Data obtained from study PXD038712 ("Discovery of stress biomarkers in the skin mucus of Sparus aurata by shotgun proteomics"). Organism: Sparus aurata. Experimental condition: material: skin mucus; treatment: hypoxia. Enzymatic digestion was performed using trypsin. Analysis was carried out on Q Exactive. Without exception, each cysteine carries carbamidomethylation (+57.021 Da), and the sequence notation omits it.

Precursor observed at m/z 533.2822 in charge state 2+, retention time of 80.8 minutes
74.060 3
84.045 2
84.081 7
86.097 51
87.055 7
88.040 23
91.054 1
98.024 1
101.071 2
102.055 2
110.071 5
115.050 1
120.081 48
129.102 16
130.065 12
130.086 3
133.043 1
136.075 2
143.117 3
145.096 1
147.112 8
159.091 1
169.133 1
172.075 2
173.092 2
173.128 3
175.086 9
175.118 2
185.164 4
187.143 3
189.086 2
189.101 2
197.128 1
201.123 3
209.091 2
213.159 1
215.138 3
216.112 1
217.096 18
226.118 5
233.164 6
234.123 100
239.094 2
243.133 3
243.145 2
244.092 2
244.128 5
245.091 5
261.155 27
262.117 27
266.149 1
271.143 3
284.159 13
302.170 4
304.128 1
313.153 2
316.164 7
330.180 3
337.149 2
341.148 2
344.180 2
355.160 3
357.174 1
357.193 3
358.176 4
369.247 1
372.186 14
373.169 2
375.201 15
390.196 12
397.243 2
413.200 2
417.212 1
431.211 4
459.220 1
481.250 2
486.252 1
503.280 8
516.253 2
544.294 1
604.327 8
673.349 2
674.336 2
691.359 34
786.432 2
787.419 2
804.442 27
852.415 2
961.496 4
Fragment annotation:
147.112 y1
261.155 y2
390.196 y3
503.280 y4
604.327 y5
691.359 y6
804.442 y7
262.117 b2
375.201 b3
129.102 y1-H2O
130.086 y1-NH3
243.145 y2-H2O
244.128 y2-NH3
372.186 y3-H2O
373.169 y3-NH3
486.252 y4-NH3
673.349 y6-H2O
674.336 y6-NH3
786.432 y7-H2O
787.419 y7-NH3
245.091 b2-NH3
357.193 b3-H2O
358.176 b3-NH3
87.055 a1
234.123 a2
173.128 int(LS-CO)
187.143 int(TI-CO)
189.086 int(ST)
197.128 int(TI-H2O)
201.123 int(LS)
215.138 int(TI)
243.133 int(IE)
244.092 int(EN)
284.159 int(LST-H2O)
302.170 int(LST)
344.180 int(TIE)
357.174 int(IEN)
431.211 int(STIE)
74.060 immonium T
84.045 immonium E-H2O
84.081 immonium K-NH3
86.097 immonium L/I
102.055 immonium E
120.081 immonium F
ID: NFLSTIENK
Estimated confidence: 99%
Lower-ranked matches: none
PTMs: none
Formula: C47H76N12O16
Monoisotopic mass: 1064.5502 Da
Bonds covered: 7 of 8
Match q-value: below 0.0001
Source protein: Periplakin (PPL, A0A671V0I1)
Order not shown by the fragments: N1-F2